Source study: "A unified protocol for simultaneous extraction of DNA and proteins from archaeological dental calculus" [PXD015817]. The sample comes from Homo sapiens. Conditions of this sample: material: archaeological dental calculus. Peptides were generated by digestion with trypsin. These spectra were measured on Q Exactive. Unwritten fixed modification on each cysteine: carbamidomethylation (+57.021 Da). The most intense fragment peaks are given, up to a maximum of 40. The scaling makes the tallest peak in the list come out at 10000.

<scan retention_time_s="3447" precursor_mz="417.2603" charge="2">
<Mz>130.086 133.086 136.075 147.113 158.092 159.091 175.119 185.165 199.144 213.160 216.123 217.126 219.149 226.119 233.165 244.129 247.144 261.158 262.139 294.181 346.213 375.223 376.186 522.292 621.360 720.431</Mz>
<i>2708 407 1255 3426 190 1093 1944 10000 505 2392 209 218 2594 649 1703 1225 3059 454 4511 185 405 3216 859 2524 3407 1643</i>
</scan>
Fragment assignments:
147.113 → y1 +K
262.139 → y2 +N[Deamidated]
375.223 → y3 +L
522.292 → y4 +F
621.360 → y5 +V
213.160 → b2 +VI
130.086 → y1-NH3
244.129 → y2-H2O
185.165 → a2
219.149 → int VF-CO
233.165 → int FL-CO
247.144 → int VF
261.158 → int FL
376.186 → int FLN[Deamidated]
Leading candidate: VIVFLN[Deamidated]K, tentative; else VIVFIN[Deamidated]K, tentative
Mass alone cannot separate the I and L versions.
Precursor neutral mass: 832.506 Da